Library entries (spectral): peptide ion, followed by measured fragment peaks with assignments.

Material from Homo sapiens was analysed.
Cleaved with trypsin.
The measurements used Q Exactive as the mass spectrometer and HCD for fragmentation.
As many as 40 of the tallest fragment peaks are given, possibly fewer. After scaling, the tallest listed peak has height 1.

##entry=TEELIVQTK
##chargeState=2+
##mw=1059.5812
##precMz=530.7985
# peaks
74.061|0.23 [a1]
84.045|0.22 [immonium E-H2O]
84.081|0.15 [immonium K-NH3]
86.097|0.70 [immonium L/I]
96.915|0.17
96.922|0.36
101.072|0.17 [immonium Q]
102.055|0.16 [immonium E]
110.072|0.10
120.081|0.15
129.103|0.20 [y1-H2O]
130.086|0.11 [y1-NH3]
140.071|0.14
144.796|0.11
147.113|0.16 [y1]
168.066|0.14
185.092|0.19
195.113|0.15
203.103|1.00 [a2]
212.105|0.11
224.924|0.11
228.754|0.11
231.098|0.53 [b2]
237.515|0.13
243.133|0.11 [int. EL]
248.160|0.31 [y2]
356.311|0.11
358.206|0.19 [y3-H2O]
359.192|0.16 [y3-NH3]
360.141|0.24 [b3]
376.220|0.17 [y3]
475.287|0.33 [y4]
509.666|0.10
588.373|0.33 [y5]
588.625|0.12
632.331|0.11
701.455|0.34 [y6]
745.577|0.12
830.493|0.47 [y7]
954.051|0.11
Chance of being right: 0.99

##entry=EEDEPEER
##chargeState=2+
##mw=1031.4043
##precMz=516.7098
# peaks
102.055|0.22 [a1]
129.066|0.03
129.102|0.10
130.087|0.04
147.113|0.04
167.081|0.05
175.119|0.20 [y1]
185.056|0.06
187.107|0.03
195.077|0.12
199.072|0.04
213.087|0.12
215.103|0.03
217.082|0.07 [int. ED-CO]
227.066|0.04 [int. ED-H2O]
227.102|0.05 [int. EP]
231.098|0.17 [a2]
241.082|0.26 [b2-H2O]
245.077|0.26 [int. ED]
259.092|0.04 [b2]
264.156|0.09
265.632|0.27 [y4(2+)]
304.162|0.26 [y2]
338.098|0.05
348.651|0.04
356.109|0.17 [b3-H2O]
369.655|0.03
433.205|0.06 [y3]
449.128|0.03
477.248|0.08
513.233|0.08 [y4-NH3]
530.257|1.00 [y4]
530.340|0.03
616.344|0.06
617.348|0.07
641.291|0.09 [y5-H2O]
659.302|0.13 [y5]
774.327|0.28 [y6]
778.370|0.03
903.372|0.03 [y7]
Chance of being right: 0.99